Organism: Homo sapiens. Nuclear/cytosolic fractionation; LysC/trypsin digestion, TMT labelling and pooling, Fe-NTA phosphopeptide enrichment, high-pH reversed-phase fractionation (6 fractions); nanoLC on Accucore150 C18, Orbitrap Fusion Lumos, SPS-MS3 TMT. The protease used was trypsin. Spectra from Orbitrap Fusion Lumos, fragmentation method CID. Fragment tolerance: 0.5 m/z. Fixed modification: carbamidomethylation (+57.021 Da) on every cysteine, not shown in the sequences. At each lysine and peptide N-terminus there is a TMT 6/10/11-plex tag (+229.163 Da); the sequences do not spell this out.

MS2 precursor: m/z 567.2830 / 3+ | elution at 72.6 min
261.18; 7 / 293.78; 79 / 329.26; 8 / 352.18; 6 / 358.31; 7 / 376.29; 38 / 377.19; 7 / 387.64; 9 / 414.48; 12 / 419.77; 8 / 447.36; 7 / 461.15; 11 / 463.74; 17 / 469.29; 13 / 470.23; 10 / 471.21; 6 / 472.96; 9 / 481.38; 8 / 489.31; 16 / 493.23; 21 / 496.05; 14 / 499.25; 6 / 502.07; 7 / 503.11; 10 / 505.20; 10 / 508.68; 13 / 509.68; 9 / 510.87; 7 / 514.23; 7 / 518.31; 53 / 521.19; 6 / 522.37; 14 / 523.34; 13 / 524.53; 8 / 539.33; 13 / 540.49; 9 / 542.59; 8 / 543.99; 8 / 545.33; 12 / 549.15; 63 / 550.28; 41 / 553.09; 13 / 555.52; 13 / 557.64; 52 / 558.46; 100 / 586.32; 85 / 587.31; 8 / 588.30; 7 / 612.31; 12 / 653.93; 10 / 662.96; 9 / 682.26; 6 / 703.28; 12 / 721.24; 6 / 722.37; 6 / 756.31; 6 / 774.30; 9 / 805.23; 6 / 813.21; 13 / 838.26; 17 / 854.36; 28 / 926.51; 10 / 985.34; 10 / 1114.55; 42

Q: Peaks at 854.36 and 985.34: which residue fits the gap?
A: The interval measures 130.98 and matches methionine (M), residue mass 131.04.

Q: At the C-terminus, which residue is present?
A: K (lysine).

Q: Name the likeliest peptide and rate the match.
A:
1. S(ph)GDLGDMEPLK: 99%

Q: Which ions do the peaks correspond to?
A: y3^2 293.78, y1 376.29, y1 iso1 377.19, y6^2 481.38, y2 489.31, b7^2 493.23, b8-H3PO4^2 508.68, b8^2 or b9-H3PO4^2 557.64, y3 586.32, y3 iso1 587.31, b10-H2O^2 653.93, b10^2 662.96, b4 682.26, b5-H2O 721.24, b6-H3PO4 756.31, b6 854.36, b7 985.34, b8 1114.55